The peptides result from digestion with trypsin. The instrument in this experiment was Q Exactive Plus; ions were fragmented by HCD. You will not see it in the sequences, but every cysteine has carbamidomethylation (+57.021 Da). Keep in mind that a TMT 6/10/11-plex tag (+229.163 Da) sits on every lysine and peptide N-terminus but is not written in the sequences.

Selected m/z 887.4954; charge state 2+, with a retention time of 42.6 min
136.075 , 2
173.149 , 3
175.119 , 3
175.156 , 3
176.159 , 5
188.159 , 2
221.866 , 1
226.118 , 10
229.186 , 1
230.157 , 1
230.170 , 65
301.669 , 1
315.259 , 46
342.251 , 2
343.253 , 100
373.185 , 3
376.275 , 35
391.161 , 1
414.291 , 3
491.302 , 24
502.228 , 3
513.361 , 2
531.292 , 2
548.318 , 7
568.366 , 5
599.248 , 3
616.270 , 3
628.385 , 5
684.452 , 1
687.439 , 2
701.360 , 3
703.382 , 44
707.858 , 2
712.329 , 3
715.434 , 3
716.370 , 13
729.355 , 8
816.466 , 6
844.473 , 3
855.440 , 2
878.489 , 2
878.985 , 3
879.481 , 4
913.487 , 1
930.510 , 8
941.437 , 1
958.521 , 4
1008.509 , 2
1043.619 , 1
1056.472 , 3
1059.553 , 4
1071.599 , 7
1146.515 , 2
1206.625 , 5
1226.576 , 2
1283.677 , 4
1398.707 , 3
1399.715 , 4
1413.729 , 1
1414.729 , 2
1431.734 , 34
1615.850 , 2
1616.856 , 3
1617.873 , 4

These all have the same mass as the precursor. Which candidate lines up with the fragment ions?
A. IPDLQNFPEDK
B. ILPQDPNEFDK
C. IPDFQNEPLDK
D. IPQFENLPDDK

Answer: D
Matches among the b and y ions: 7 for A, 7 for B, 7 for C and 17 for D.

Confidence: 99%
Peaks accounted for:
  226.118 int. PQ
  230.170 tag ion
  315.259 a(1)
  343.253 b(1)
  373.185 int. PQF
  376.275 y(1)
  391.161 int. FEN
  491.302 y(2)
  502.228 int. PQFE
  568.366 b(3)
  616.270 int. PQFEN
  687.439 a(4)
  703.382 y(4)
  707.858 y(10)-NH3^2+
  715.434 b(4)
  716.370 y(10)^2+
  729.355 int. PQFENL
  816.466 y(5)
  844.473 b(5)
  878.489 prec-H2O^2+
  878.985 prec-NH3^2+
  879.481 prec-NH3^2+ iso1
  913.487 y(6)-NH3
  930.510 y(6)
  958.521 b(6)
  1059.553 y(7)
  1071.599 b(7)
  1206.625 y(8)
  1283.677 b(9)
  1398.707 b(10)
  1399.715 b(10) iso1
  1413.729 y(10)-H2O
  1414.729 y(10)-H2O iso1
  1431.734 y(10)